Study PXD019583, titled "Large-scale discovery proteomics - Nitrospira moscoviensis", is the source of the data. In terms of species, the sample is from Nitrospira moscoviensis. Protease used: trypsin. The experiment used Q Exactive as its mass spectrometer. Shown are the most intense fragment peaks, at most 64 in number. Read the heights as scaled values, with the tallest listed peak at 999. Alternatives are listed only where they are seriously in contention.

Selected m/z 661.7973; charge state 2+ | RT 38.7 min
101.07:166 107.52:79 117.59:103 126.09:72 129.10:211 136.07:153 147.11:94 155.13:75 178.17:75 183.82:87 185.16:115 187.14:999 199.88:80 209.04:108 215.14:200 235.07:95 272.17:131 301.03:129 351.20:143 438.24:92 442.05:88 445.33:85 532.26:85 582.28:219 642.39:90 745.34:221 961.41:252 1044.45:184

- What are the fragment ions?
  147.11 = y1 +K; 351.20 = y3 +GF; 438.24 = y4 +S; 582.28 = y6 +GS; 745.34 = y7 +Y; 961.41 = y9 +SE; 215.14 = b2 +TL; 129.10 = y1-H2O; 1044.45 = y10-CH4SO; 187.14 = a2; 235.07 = int(M(+15.99)S); 136.07 = imm(Y)

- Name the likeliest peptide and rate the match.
  TLM(+15.99)SEYGSSGFK, high